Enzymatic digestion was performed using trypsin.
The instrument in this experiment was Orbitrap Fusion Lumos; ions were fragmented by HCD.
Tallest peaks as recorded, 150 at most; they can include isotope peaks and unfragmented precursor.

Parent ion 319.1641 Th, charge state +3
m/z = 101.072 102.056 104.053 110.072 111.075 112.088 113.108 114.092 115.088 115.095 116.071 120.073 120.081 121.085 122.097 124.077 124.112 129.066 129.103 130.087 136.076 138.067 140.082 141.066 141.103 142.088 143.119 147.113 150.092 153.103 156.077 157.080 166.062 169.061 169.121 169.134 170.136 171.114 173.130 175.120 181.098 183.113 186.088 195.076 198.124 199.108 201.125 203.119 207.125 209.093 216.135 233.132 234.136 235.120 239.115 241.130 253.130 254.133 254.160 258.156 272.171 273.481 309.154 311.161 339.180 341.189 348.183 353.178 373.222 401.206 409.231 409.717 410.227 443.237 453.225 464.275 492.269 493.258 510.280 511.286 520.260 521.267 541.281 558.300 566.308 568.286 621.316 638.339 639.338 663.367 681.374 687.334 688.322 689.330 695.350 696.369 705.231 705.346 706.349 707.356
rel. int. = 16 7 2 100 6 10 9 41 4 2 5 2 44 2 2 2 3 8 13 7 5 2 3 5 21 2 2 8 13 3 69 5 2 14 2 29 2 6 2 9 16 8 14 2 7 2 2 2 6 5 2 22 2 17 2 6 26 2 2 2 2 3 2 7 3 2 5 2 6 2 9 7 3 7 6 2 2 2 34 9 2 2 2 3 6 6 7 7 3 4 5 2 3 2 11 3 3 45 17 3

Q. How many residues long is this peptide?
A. 8 residues long.

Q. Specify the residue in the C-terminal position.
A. It is histidine (H).

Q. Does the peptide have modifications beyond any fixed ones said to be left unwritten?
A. Yes, specifically oxidation on M1.

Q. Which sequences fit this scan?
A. M(ox)LGQTRPH (confidence 99%)

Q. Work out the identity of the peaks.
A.
101.072  immonium Q
104.053  immonium M
110.072  immonium H
111.075  immonium H M+1
112.088  immonium R-NH3
138.067  y1-H2O
156.077  y1
157.080  y1 M+1
233.132  a2
234.136  a2 M+1
235.120  y2-H2O
253.130  y2
254.133  y2 M+1
311.161  y5-NH3(2+)
339.180  y6-H2O(2+)
348.183  y6(2+)
409.231  y3
443.237  internal GQTR
492.269  y4-H2O
493.258  y4-NH3
510.280  y4
511.286  y4 M+1
621.316  y5-NH3
638.339  y5
639.338  y5 M+1

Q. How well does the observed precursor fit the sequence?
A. Theoretical m/z 319.1641; mass error -0.1 ppm.

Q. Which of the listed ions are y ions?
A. y1, y2, y3, y4, y5 and y6.

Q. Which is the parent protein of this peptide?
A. Focal adhesion kinase 1 (PTK2, Q05397), residues 1045 to 1052.